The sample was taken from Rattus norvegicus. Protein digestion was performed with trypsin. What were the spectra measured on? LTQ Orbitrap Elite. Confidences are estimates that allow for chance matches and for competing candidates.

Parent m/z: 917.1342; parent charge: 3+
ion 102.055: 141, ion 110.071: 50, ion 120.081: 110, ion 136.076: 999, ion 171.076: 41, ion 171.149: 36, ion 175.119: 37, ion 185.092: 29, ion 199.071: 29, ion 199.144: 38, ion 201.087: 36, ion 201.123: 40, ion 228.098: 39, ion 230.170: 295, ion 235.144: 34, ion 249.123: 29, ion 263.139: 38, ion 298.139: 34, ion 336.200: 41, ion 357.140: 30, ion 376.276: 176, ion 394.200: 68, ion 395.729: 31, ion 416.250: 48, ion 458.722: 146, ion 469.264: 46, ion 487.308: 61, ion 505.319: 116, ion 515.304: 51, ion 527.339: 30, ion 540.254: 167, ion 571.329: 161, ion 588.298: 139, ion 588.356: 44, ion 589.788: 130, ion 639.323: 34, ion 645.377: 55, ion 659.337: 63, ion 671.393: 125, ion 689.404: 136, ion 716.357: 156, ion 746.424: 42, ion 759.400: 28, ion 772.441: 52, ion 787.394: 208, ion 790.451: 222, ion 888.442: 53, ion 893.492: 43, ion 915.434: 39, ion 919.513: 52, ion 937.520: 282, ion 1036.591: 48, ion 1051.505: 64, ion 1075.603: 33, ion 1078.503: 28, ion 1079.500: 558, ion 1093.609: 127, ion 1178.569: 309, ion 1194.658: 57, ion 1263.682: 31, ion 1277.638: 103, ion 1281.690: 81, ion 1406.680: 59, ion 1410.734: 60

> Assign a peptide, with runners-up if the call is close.
* (+229.16)-WGDAGAEYVVESTGIFTTMEK(+229.16) - very strong

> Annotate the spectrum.
* 376.28 = y1
* 505.32 = y2
* 416.25 = b1
* 588.30 = b3
* 659.34 = b4
* 716.36 = b5
* 787.39 = b6
* 1079.50 = b8
* 1178.57 = b9
* 1277.64 = b10
* 1406.68 = b11
* 487.31 = y2-H2O
* 759.40 = a6
* 1051.51 = a8
* 171.15 = int. VV-CO
* 199.14 = int. VV
* 201.09 = int. AE
* 235.14 = int. YV-CO
* 249.12 = int. FT
* 263.14 = int. YV
* 102.06 = imm(E)
* 120.08 = imm(F)
* 136.08 = imm(Y)
* 230.17 = intact tag

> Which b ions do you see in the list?
b1, b3, b4, b5, b6, b8, b9, b10 and b11.

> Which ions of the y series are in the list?
y1 and y2.

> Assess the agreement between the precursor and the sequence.
Expected m/z 917.1314; deviation +3.1 ppm.